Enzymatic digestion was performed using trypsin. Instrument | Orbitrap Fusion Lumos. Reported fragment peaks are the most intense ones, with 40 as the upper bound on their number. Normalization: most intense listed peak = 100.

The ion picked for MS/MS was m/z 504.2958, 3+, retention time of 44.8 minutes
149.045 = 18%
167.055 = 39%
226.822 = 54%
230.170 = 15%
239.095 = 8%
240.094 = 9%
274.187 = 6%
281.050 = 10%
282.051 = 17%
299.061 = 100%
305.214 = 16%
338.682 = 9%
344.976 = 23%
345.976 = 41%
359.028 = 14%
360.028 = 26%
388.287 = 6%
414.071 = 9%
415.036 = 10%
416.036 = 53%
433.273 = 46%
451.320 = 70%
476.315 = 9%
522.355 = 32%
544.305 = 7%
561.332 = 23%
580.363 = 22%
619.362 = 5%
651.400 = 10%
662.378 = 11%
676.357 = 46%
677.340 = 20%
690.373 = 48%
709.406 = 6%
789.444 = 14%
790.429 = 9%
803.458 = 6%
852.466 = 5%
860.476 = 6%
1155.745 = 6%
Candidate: (tmtpro)-QQDLAEAK(tmtpro), probability 99%
Mods: a TMTpro tag on the N-terminus and a TMTpro tag on K8
Explained intensity: 31%
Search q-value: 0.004
Measured neutral mass: 1509.866 Da
Annotation:
ion	m/z
intact tag	305.21
b1	433.27
y1	451.32
y2	522.36
b2-NH3	544.31
b2	561.33
y3	651.40
b3	676.36
b4	789.44
b5	860.48